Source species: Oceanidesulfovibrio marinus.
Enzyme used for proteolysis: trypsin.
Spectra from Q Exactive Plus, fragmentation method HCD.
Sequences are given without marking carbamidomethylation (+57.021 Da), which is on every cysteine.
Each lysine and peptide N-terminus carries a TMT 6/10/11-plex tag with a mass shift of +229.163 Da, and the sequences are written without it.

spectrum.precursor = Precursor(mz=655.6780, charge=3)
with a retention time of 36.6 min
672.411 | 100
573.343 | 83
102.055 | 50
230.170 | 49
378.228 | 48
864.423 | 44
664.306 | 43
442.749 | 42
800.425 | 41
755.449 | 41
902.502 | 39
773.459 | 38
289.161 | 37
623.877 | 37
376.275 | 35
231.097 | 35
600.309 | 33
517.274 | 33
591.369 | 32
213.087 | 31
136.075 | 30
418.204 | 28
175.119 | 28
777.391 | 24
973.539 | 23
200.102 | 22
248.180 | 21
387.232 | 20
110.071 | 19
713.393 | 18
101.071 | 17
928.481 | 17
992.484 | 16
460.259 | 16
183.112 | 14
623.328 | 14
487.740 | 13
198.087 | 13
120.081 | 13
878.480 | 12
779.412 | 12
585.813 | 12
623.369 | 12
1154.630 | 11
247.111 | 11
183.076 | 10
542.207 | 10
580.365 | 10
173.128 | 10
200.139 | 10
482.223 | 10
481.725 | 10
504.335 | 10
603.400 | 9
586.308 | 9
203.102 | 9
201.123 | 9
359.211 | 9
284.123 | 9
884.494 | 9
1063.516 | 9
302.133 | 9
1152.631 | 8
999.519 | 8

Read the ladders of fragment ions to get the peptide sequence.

In neutral form, the 3+ precursor at m/z 655.6780 has a mass of 1964.012 Da.

With water plus a proton (19.018) as the starting point, the y ladder from the C-terminus reads:
y1 175.119: +156.101 = R
y2 289.161: +114.042 = N
y3 418.204: +129.043 = E
y4 517.274: +99.070 = V
y5 664.306: +147.032 = M(+15.99)
y6 777.391: +113.085 = L/I
y7 864.423: +87.032 = S
y8 992.484: +128.061 = Q
y9 1063.516: +71.032 = A
Delta (MH+ - last y): 901.50 = unidentified residues

Series: b; read from: N-terminus; start: a proton (1.007):
b1 359.211: +358.204 = E with the terminal +229.16
b2 460.259: +101.048 = T
b3 573.343: +113.084 = L/I
b4 672.411: +99.068 = V
b5 773.459: +101.048 = T
b6 902.502: +129.043 = E
b7 973.539: +71.037 = A

ETLVTEAQSLM[+15.9949]VENR matches; calculated mass 1964.009 Da. Telling L from I takes more than these masses.

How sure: 0.99
Ion assignments: 101.071 imm. Q | 102.055 imm. E | 173.128 internal VT-CO | 175.119 y1+ | 183.112 internal VT-H2O | 200.102 internal AQ | 201.123 internal VT | 203.102 internal TE-CO | 213.087 internal TE-H2O | 230.170 whole tag | 231.097 internal TE | 247.111 internal M[+15.9949]V | 284.123 internal TEA-H2O | 289.161 y2+ | 302.133 internal TEA | 359.211 b1+ | 418.204 y3+ | 460.259 b2+ | 487.740 y8-H2O++ | 517.274 y4+ | 573.343 b3+ | 600.309 y5-CH4SO+ | 664.306 y5+ | 672.411 b4+ | 713.393 y6-CH4SO+ | 755.449 b5-H2O+ | 773.459 b5+ | 777.391 y6+ | 800.425 y7-CH4SO+ | 864.423 y7+ | 884.494 b6-H2O+ | 902.502 b6+ | 928.481 y8-CH4SO+ | 973.539 b7+ | 992.484 y8+ | 999.519 y9-CH4SO+ | 1063.516 y9+